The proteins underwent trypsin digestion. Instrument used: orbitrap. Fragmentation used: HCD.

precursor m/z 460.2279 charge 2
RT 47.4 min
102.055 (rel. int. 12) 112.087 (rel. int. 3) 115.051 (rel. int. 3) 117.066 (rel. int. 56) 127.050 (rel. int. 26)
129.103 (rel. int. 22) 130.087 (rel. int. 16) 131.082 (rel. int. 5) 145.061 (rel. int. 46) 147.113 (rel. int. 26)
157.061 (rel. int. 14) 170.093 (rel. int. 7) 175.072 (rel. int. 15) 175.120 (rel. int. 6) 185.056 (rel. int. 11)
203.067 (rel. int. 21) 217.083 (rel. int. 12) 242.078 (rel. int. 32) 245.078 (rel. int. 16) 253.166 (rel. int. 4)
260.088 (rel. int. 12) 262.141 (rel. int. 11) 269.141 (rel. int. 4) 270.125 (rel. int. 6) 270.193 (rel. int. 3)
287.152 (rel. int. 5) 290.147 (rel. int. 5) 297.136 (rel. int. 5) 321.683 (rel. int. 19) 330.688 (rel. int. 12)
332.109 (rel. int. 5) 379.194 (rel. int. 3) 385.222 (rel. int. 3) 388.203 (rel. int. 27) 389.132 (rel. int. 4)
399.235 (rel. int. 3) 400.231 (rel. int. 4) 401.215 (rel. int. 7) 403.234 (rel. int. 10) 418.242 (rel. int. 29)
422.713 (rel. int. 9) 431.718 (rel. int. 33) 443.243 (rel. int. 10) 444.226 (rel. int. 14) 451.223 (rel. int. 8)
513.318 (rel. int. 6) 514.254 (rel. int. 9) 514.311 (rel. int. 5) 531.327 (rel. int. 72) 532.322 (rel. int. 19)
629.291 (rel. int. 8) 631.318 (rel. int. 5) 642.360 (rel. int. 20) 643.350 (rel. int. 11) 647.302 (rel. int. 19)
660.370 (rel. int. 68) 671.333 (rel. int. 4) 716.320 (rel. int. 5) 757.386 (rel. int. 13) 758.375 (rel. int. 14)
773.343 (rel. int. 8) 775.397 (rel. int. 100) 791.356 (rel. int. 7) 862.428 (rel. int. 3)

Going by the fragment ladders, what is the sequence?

The neutral mass of the precursor (m/z 460.2279, 2+) is 918.441 Da.

In the y series, reading runs from the C-terminus and begins at water plus a proton (19.018):
y1 147.113: +128.095 = K
y2 262.141: +115.028 = D
y3 418.242: +156.101 = R
y4 531.327: +113.085 = L/I
y5 660.370: +129.043 = E
y6 775.397: +115.027 = D
y7 862.428: +87.031 = S
Between the last y ion and the whole peptide (MH+): 57.02 = G

b series from the N-terminal end, starting value H+ (1.007):
b2 145.061: +144.054 = a gap that may be G + S (this step gives no order)
b3 260.088: +115.027 = D
b4 389.132: +129.044 = E
b 773.343: +384.211 = an unread stretch
From: last b ion; to: whole peptide (MH+ - H2O); difference: 128.09 = K

Matched to GSDELRDK, 918.441 Da calc. Telling L from I takes more than these masses.

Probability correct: 99%
Explained peaks:
y1 147.113
y2 262.141
y3 418.242
y4 531.327
y5 660.370
y5++ 330.688
y6 775.397
y6++ 388.203
y7 862.428
y7++ 431.718
b2 145.061
b3 260.088
b4 389.132
b7 773.343
y1-H2O 129.103
y1-NH3 130.087
y3-H2O 400.231
y3-NH3 401.215
y4-H2O 513.318
y5-H2O 642.360
y5-H2O++ 321.683
y6-H2O 757.386
y6-NH3 758.375
y6-H2O++ 379.194
y7-H2O++ 422.713
b2-H2O 127.050
b3-H2O 242.078
a2 117.066
parent-H2O++ 451.223
internal SD-CO 175.072
internal SD-H2O 185.056
internal SD 203.067
internal DE-CO 217.083
internal DE 245.078
internal LR 270.193
internal SDE 332.109
internal LRD 385.222
internal ELR 399.235
Imm-E 102.055
Imm-R-NH3 112.087